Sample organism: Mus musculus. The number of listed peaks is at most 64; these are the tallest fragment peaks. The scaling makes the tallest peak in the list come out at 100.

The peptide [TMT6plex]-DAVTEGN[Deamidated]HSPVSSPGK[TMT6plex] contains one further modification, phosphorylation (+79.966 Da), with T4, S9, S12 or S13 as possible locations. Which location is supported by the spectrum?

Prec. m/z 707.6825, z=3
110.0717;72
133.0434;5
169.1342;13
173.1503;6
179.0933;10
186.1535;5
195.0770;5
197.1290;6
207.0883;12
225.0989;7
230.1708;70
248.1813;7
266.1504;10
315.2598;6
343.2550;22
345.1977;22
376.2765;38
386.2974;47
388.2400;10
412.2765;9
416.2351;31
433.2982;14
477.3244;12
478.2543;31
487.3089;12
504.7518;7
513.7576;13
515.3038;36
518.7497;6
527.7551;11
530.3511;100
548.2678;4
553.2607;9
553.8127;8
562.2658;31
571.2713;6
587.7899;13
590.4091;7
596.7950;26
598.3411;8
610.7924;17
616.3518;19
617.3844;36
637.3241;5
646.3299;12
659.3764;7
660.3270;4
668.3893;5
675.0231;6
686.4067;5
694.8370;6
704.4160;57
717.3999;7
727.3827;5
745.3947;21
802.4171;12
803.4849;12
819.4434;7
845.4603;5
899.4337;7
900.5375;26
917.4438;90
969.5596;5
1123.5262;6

S9 bears the modification, and the peptide is [TMT6plex]-DAVTEGN[Deamidated]HS[Phospho]PVSSPGK[TMT6plex]. The fragment evidence, y(5) at 704.4160, y(6) at 803.4849 and y(7) at 900.5375, agrees with S9 but not with S12. The site that agrees with y(4) at 617.3844, y(5) at 704.4160 and y(7) at 900.5375 is S9 and not S13. b(4) at 616.3518, b(5) at 745.3947 and b(7) at 917.4438 will fit S9 but will not fit T4.

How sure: high
Explained peaks: imm(H) 110.0717, PV-CO internal 169.1342, PV internal 197.1290, intact tag 230.1708, b(1) 345.1977, y(1) 376.2765, a(2) 388.2400, b(2) 416.2351, y(2) 433.2982, a(3) 487.3089, b(3) 515.3038, b(8)-H2O++ 518.7497, b(8)++ 527.7551, y(3) 530.3511, y(9)-H3PO4++ 553.8127, b(9)-H3PO4++ 562.2658, b(4)-H2O 598.3411, b(10)-H3PO4++ 610.7924, b(4) 616.3518, y(4) 617.3844, precursor-H3PO4+++ 675.0231, y(5)-H2O 686.4067, y(5) 704.4160, a(5) 717.3999, b(5)-H2O 727.3827, b(5) 745.3947, b(6) 802.4171, y(6) 803.4849, b(7)-H2O 899.4337, y(7) 900.5375, b(7) 917.4438, y(8)-H3PO4 969.5596, b(9)-H3PO4 1123.5262